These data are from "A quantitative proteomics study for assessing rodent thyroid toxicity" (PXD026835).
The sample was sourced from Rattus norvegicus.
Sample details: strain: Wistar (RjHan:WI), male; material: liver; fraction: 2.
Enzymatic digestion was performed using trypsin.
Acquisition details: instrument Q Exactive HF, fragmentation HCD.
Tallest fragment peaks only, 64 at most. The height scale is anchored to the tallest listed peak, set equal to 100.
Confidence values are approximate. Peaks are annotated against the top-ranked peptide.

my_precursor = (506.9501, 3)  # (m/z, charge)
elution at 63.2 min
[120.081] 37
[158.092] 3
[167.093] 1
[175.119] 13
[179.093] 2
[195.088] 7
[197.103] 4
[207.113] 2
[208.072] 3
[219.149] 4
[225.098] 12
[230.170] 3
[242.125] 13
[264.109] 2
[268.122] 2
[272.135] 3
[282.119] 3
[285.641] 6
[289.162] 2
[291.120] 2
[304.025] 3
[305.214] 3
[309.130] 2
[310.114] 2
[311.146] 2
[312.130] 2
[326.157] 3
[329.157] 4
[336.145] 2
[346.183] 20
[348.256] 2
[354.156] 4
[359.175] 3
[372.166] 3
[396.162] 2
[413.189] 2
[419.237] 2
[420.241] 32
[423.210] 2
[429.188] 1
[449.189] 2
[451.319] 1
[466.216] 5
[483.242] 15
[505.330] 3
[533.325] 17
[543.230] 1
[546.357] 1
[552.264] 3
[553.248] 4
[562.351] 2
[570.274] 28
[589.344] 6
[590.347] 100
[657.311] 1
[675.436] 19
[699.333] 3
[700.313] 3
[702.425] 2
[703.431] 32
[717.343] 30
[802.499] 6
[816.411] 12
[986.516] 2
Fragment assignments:
* 590.347 = b3+
* 120.081 = Imm-F
* 420.241 = b1+
* 703.431 = b4+
* 717.343 = y6+
* 570.274 = y5+
* 346.183 = y3+
* 675.436 = a4+
* 533.325 = b2+
* 483.242 = y4+
* 175.119 = y1+
* 242.125 = y4++
* 225.098 = internal SH
* 816.411 = y7+
* 195.088 = internal HG
* 802.499 = b5+
* 285.641 = y5++
* 466.216 = y4-NH3+
* 329.157 = y3-NH3+
* 354.156 = internal FSH-H2O
* 197.103 = internal SH-CO
* 553.248 = y5-NH3+
* 158.092 = y1-NH3+
* 282.119 = internal SHG
* 700.313 = y6-NH3+
* 699.333 = y6-H2O+
* 272.135 = y2-NH3+
* 372.166 = internal FSH
* 359.175 = y6++
* 552.264 = y5-H2O+
* 505.330 = a2+
* 305.214 = whole tag
* 986.516 = y9+
* 562.351 = a3+
* 289.162 = y2+
* 309.130 = internal HGN
* 396.162 = internal SHGN
* 264.109 = internal SHG-H2O
* 429.188 = internal FSHG
* 167.093 = internal HG-CO
Proposed peptide: [TMTpro]-DLGIVFSHGNR (0.99)
Modifications: a TMTpro tag on the N-terminus | Chemical formula: C61[13C]7H108N18[15N]2O19 | Monoisotopic mass: 1517.8275 Da | Precursor error: +0.6 ppm | Explained intensity: 89% | Cleavages seen: 10 of 10 | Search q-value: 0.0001 | Measured neutral mass: 1517.828 Da | Order taken from the database: none